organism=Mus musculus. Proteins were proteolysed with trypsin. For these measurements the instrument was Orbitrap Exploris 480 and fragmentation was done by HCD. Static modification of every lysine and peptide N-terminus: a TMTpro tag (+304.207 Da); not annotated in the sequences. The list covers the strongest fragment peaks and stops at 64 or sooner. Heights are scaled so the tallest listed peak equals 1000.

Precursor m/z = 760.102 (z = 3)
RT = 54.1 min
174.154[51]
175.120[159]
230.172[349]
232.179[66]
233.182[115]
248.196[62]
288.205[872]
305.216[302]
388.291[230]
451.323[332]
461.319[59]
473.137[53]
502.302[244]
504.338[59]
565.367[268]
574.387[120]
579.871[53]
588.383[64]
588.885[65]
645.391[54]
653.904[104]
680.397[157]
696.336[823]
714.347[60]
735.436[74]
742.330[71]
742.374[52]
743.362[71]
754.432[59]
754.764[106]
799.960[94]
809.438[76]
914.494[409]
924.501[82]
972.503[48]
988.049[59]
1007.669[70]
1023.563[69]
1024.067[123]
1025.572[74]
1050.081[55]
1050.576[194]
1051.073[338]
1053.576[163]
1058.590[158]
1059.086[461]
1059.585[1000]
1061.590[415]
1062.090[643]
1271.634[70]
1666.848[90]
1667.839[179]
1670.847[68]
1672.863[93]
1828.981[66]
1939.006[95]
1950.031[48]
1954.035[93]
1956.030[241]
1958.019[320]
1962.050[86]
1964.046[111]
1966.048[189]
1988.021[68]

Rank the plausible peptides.
1. RKNPAMYENDK (confidence 99%)

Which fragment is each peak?
305.216  intact tag
451.323  y1
461.319  b1
504.338  b3++
579.871  b5-NH3++
588.383  b5++
588.885  b5++ 13C
645.391  b6-NH3++
653.904  b6++
680.397  y3
735.436  b7++
754.432  p-NH3+++
754.764  p-NH3+++ 13C
799.960  b8++
809.438  y4
914.494  b10++
972.503  y5
1007.669  b3
1271.634  y8

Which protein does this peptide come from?
Cytochrome b-c1 complex subunit 8 (Uqcrq, Q9CQ69), residues 72 to 82.

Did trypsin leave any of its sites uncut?
2, C-terminal to R1 and K2.

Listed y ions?
y1, y3, y4, y5 and y8.